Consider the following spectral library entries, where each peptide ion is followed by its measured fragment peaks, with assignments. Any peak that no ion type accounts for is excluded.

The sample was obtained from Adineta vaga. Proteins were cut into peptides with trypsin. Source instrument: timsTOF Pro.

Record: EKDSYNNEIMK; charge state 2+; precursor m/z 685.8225
278.15(16%) <y2>
634.33(12%) <y5>
676.81(100%) <precursor-H2O++>
748.37(26%) <y6>
980.40(10%) <b8>
998.46(28%) <y8>
1113.49(54%) <y9>
1241.59(20%) <y10>
How sure: 99%

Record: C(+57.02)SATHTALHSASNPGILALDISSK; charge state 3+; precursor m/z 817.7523
490.22(1%) <b9++>
549.29(1%) <y5>
569.26(1%) <b11++>
569.76(1%) <b11++ M+1>
660.79(3%) <b13-H2O++>
661.29(3%) <b13-NH3++>
662.38(2%) <y6>
733.41(4%) <y7>
842.39(3%) <b8>
846.49(4%) <y8>
979.44(2%) <b9>
1016.60(2%) <y10>
1048.46(1%) <b10-H2O>
1113.65(5%) <y11>
1206.52(1%) <b12-H2O>
1224.54(3%) <b12>
1227.70(1%) <y12>
1338.59(12%) <b13>
1492.65(3%) <b15>
1605.74(5%) <b16>
1718.83(2%) <b17>
2204.18(1%) <y22>
2451.24(100%) <precursor>
How sure: 99%

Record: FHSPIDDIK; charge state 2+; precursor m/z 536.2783
257.14(9%) <a2>
285.13(45%) <b2>
326.17(5%) <internal PID>
354.15(7%) <b3-H2O>
357.21(7%) <y3-H2O>
372.17(19%) <b3>
375.23(5%) <y3>
413.21(8%) <internal SPID>
490.25(15%) <y4>
554.28(8%) <internal PIDDI>
603.34(6%) <y5>
697.33(11%) <b6>
700.39(56%) <y6>
769.41(13%) <y7-H2O>
787.42(100%) <y7>
906.47(8%) <y8-H2O>
924.48(26%) <y8>
1071.55(26%) <precursor>
How sure: 99%

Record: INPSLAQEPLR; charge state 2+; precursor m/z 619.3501
298.18(3%) <internal PSL>
369.21(2%) <internal PSLA>
385.26(5%) <y3>
394.21(3%) <b4-H2O>
395.19(2%) <b4-NH3>
514.30(9%) <y4>
562.81(3%) <y10++>
624.35(3%) <y5-H2O>
626.32(5%) <internal PSLAQE>
642.36(18%) <y5>
713.40(33%) <y6>
826.48(20%) <y7>
895.50(6%) <y8-H2O>
913.51(23%) <y8>
992.55(4%) <y9-H2O>
1010.57(100%) <y9>
1124.60(2%) <y10>
How sure: 99%